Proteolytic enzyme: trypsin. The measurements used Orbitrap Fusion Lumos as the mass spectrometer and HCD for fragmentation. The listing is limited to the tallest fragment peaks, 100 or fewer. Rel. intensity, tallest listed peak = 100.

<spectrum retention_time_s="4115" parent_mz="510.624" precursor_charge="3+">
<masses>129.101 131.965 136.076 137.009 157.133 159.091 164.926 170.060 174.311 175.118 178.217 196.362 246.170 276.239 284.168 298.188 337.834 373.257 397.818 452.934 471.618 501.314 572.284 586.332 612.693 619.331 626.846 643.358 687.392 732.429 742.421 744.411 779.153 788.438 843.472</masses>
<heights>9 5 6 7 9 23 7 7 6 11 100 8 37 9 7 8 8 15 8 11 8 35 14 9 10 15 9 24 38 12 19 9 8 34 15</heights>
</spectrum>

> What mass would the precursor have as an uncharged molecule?
Neutral mass = 3 × (m/z − 1.00728) = 1528.850 Da.

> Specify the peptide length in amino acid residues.
12 amino acid residues.

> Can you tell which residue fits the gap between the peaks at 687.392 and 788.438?
A difference of 101.046 is observed; it matches threonine (T), residue mass 101.048.

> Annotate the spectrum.
175.118: y1 +R | 373.257: y3 +VV | 501.314: y4 +Q | 687.392: y5 +W | 788.438: y6 +T | 643.358: b5 | 742.421: b6 +V | 843.472: b7 +T | 159.091: W immonium

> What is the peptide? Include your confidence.
* VK(gg)GPFVTWQVVR (near certain, 99%)